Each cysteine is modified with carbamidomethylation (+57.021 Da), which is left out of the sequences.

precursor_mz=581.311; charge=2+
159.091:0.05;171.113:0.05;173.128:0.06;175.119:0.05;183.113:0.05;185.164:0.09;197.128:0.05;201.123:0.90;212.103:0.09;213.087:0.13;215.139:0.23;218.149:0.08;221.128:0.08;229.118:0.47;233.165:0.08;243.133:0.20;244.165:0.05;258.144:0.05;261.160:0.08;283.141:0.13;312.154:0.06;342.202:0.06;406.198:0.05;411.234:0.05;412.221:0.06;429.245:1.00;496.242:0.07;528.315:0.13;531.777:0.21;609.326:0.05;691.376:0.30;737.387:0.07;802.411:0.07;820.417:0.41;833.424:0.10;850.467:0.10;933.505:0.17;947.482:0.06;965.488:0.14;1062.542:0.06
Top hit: DIIEYVPNAK 99%
Mods: none
Theoretical neutral mass: 1160.6077 Da
Precursor neutral mass: 1160.607 Da
Specificity: one end was not made by the enzyme
Residues the ladder does not order: D1-I2, P7-N8, A9-K10
Interpreted peaks: 197.128 is int VP | 201.123 is a2 | 212.103 is int PN | 215.139 is int IE-CO | 218.149 is y2 | 229.118 is b2 | 243.133 is int IE | 283.141 is int PNA | 342.202 is b3 | 406.198 is int IEY | 411.234 is y4-H2O | 412.221 is y4-NH3 | 429.245 is y4 | 528.315 is y5 | 691.376 is y6 | 802.411 is y7-H2O | 820.417 is y7 | 933.505 is y8

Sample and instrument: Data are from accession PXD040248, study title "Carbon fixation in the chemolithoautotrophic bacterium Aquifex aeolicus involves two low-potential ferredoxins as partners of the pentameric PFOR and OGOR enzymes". This one is from Aquifex aeolicus. Experimental condition: strain: VF5; material: cells; medium: SME mineral medium with thiosulfate under H2/CO2; time: late exponential phase; extract: total protein extract (5% SDS), S-Trap digestion. Digestion protease: trypsin. Note that the data were acquired on Q Exactive with HCD fragmentation.